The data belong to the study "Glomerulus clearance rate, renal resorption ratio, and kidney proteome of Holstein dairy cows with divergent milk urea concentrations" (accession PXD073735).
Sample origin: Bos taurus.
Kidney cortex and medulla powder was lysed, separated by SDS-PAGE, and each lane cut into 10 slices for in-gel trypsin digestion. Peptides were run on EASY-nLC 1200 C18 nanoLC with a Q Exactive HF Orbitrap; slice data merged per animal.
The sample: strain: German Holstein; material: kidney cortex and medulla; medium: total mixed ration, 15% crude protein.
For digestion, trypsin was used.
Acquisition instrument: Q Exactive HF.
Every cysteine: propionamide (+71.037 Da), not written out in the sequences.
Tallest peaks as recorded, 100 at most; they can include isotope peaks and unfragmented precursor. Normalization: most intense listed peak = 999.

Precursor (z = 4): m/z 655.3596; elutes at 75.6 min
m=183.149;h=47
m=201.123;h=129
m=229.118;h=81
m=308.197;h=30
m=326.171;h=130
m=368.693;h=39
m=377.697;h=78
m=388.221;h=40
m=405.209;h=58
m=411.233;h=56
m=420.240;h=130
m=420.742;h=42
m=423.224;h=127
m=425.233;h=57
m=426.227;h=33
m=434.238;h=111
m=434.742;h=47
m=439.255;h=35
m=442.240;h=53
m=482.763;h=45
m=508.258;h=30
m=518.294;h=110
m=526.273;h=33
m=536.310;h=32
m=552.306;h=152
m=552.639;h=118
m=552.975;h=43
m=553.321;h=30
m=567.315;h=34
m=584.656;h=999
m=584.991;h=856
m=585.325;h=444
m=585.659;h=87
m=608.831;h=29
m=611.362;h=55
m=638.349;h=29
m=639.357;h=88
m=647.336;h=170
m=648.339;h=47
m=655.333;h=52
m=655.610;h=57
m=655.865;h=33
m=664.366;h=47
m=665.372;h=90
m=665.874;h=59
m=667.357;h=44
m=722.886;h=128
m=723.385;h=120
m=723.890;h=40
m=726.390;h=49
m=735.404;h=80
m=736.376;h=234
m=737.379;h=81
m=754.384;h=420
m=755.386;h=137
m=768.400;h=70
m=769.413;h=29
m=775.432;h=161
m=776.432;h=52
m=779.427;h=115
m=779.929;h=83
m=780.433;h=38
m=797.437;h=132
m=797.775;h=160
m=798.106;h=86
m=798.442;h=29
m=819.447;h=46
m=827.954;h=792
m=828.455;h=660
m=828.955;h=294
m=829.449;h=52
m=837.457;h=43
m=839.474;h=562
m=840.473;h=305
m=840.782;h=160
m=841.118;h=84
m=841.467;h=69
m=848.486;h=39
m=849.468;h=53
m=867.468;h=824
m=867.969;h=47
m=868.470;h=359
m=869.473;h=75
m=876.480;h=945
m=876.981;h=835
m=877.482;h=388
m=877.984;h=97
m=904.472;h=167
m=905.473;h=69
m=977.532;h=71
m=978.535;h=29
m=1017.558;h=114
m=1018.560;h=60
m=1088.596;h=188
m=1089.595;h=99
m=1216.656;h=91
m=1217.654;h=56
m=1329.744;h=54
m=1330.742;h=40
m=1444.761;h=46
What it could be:
1. VEGRPGASLPPLDLQALEKELTER (almost certain, 99%)
Mods: none
Elemental formula: C114H192N32O38
Monoisotopic mass: 2617.4075 Da
Mass error: +0.7 ppm
Share of listed intensity explained: 91%
Bond coverage: 17 of 23
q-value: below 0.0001
Source protein: Pyruvate carboxylase, mitochondrial (PC, Q29RK2)
Neutral mass: 2617.409 Da
Order not shown by the fragments: V1-E2, G3-R4, P5-A7, T22-R24
Assigned peaks: 405.209 (y3), 518.294 (y4), 647.336 (y5), 775.432 (y6), 388.221 (y6^2), 904.472 (y7), 1017.558 (y8), 1088.596 (y9), 1216.656 (y10), 608.831 (y10^2), 1329.744 (y11), 665.372 (y11^2), 1444.761 (y12), 722.886 (y12^2), 779.427 (y13^2), 827.954 (y14^2), 552.306 (y14^3), 876.480 (y15^2), 584.656 (y15^3), 797.437 (y22^3), 229.118 (b2), 442.240 (b4), 667.357 (b7), 754.384 (b8), 377.697 (b8^2), 867.468 (b9), 434.238 (b9^2), 482.763 (b10^2), 819.447 (y14-NH3^2), 736.376 (b8-H2O), 368.693 (b8-H2O^2), 425.233 (b9-H2O^2), 201.123 (a2), 639.357 (a7), 726.390 (a8), 839.474 (a9), 308.197 (LPP internal), 326.171 (PLD internal), 423.224 (PPLD internal), 439.255 (PLDL internal), 536.310 (PPLDL internal), 567.315 (PLDLQ internal), 638.349 (PLDLQA internal), 664.366 (PPLDLQ internal), 434.742 (b9^2 M+1), 552.639 (y14^3 M+1), 552.975 (y14^3 M+2), 584.991 (y15^3 M+1), 585.325 (y15^3 M+2), 585.659 (y15^3 M+3), 648.339 (y5 M+1), 665.874 (y11^2 M+1), 723.385 (y12^2 M+1), 723.890 (y12^2 M+2), 737.379 (b8-H2O M+1), 755.386 (b8 M+1), 776.432 (y6 M+1), 779.929 (y13^2 M+1), 780.433 (y13^2 M+2), 797.775 (y22^3 M+1), 798.106 (y22^3 M+2), 798.442 (y22^3 M+3), 828.455 (y14^2 M+1), 828.955 (y14^2 M+2), 840.473 (a9 M+1), 868.470 (b9 M+1), 869.473 (b9 M+2), 876.981 (y15^2 M+1), 877.482 (y15^2 M+2), 877.984 (y15^2 M+3), 905.473 (y7 M+1), 1018.560 (y8 M+1), 1089.595 (y9 M+1), 1217.654 (y10 M+1), 1330.742 (y11 M+1)